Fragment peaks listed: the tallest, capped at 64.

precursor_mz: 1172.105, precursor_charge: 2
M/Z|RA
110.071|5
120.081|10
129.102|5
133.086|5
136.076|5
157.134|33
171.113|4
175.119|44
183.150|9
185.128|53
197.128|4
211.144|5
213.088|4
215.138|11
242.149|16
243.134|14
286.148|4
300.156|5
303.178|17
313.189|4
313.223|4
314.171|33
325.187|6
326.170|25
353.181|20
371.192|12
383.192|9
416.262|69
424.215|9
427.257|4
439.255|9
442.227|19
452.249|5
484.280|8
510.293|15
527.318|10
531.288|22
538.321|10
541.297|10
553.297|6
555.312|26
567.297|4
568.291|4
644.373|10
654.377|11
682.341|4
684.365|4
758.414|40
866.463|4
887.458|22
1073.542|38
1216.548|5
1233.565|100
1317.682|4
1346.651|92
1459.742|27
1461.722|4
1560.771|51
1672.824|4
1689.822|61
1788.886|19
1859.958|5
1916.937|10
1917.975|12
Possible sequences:
  ALELGAVETLIC[Carbamidomethyl]WENLDIQR: 99%
PTMs: carbamidomethylation on C12 | Monoisotopic mass: 2342.1940 Da | Share of listed intensity explained: 78% | Order not shown by the fragments: A1-L2
Fragment annotation: y9 1233.565, y10 1346.651, y3 416.262, y13 1689.822, b2 185.128, y12 1560.771, y1 175.119, y6 758.414, y8 1073.542, b3 314.171, a2 157.134, y11 1459.742, b6 555.312, y7 887.458, y4 531.288, y14 1788.886, y2 303.178, internal IQ 242.149, internal LE 243.134, internal ELGA 371.192, internal TL 215.138, b7 654.377, y5 644.373, a6 527.318, y16 1916.937, b5 484.280, y9-NH3 1216.548, internal ELG 300.156, internal TL-H2O 197.128, internal LG 171.113, b4 427.257, y2-NH3 286.148, b9-H2O 866.463

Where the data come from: Species listed for the study: Spodoptera frugiperda and Trichoplusia ni. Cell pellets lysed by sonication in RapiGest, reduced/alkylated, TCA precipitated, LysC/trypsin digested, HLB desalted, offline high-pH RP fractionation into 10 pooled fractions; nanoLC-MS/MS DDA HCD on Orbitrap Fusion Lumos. Sample conditions: strain: Sf21; material: cells; extract: tryptic peptides, high pH reversed-phase prefractionated; method: MaxQuant Andromeda peak list, HCD FTMS. The protease here was trypsin. Peaks come from MaxQuant's processed lists, in which most multiply charged fragments are given as 1+.